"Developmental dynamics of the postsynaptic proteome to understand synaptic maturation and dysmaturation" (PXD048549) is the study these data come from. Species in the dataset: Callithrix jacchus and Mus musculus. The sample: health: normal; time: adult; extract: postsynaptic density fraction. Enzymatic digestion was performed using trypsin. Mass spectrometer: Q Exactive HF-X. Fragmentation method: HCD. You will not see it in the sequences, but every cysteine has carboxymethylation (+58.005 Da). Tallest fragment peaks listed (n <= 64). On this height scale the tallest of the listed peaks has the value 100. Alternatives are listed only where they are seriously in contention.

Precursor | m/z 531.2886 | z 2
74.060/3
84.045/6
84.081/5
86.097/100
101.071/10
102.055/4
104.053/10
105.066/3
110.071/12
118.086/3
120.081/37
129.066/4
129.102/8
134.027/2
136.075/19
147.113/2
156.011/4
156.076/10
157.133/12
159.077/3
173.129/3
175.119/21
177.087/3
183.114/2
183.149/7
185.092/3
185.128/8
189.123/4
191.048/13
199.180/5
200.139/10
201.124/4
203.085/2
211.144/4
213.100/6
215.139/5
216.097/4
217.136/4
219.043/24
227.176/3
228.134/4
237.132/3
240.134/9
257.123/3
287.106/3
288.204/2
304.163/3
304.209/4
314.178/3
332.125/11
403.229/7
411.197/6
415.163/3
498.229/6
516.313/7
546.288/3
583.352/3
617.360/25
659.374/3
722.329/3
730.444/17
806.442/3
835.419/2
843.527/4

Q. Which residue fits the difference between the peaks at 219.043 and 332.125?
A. Gap 113.082: leucine or isoleucine (L/I), residue mass 113.084.

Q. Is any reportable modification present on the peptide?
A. No reportable modification.

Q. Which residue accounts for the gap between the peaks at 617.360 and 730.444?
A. Measured gap 113.084 versus residue mass 113.084: a match to leucine or isoleucine (L/I).

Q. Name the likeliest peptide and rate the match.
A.
1. GCILTLVER (prob. 99%)

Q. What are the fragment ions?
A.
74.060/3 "Imm-T"
84.045/6 "Imm-E-H2O"
84.081/5 "unassigned"
86.097/100 "Imm-L/I"
101.071/10 "unassigned"
102.055/4 "Imm-E"
104.053/10 "unassigned"
105.066/3 "unassigned"
110.071/12 "unassigned"
118.086/3 "unassigned"
120.081/37 "unassigned"
129.066/4 "unassigned"
129.102/8 "unassigned"
134.027/2 "unassigned"
136.075/19 "unassigned"
147.113/2 "unassigned"
156.011/4 "unassigned"
156.076/10 "unassigned"
157.133/12 "unassigned"
159.077/3 "unassigned"
173.129/3 "unassigned"
175.119/21 "y1+"
177.087/3 "unassigned"
183.114/2 "unassigned"
183.149/7 "unassigned"
185.092/3 "unassigned"
185.128/8 "unassigned"
189.123/4 "unassigned"
191.048/13 "a2+"
199.180/5 "int IL-CO"
200.139/10 "unassigned"
201.124/4 "unassigned"
203.085/2 "unassigned"
211.144/4 "unassigned"
213.100/6 "unassigned"
215.139/5 "int LT"
216.097/4 "unassigned"
217.136/4 "unassigned"
219.043/24 "b2+"
227.176/3 "int IL"
228.134/4 "unassigned"
237.132/3 "unassigned"
240.134/9 "unassigned"
257.123/3 "unassigned"
287.106/3 "unassigned"
288.204/2 "unassigned"
304.163/3 "y2+"
304.209/4 "unassigned"
314.178/3 "unassigned"
332.125/11 "b3+"
403.229/7 "y3+"
411.197/6 "unassigned"
415.163/3 "unassigned"
498.229/6 "unassigned"
516.313/7 "y4+"
546.288/3 "unassigned"
583.352/3 "unassigned"
617.360/25 "y5+"
659.374/3 "unassigned"
722.329/3 "unassigned"
730.444/17 "y6+"
806.442/3 "unassigned"
835.419/2 "unassigned"
843.527/4 "y7+"

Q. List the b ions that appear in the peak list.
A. b2 and b3.